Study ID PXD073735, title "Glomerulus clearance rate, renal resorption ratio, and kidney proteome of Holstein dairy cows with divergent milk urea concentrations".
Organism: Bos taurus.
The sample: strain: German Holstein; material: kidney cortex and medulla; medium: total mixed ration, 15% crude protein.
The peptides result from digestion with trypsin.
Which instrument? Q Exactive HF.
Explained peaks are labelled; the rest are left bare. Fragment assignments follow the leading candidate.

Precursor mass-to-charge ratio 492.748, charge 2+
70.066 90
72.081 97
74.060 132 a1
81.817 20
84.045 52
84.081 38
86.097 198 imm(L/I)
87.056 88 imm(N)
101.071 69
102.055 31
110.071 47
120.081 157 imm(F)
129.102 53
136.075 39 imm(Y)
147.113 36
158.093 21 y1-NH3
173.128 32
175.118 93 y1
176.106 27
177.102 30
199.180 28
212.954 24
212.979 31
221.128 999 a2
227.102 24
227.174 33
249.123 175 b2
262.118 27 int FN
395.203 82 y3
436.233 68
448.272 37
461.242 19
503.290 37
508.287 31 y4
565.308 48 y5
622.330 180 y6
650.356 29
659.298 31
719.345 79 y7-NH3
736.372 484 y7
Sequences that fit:
#1 TFNGGLGYR (confident, 99%)
Mods: none | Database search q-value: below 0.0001 | Protein: Low-density lipoprotein receptor-related protein 2 (LRP2, F1N6H1) | Stretches of unproven order: T1-F2, G7-Y8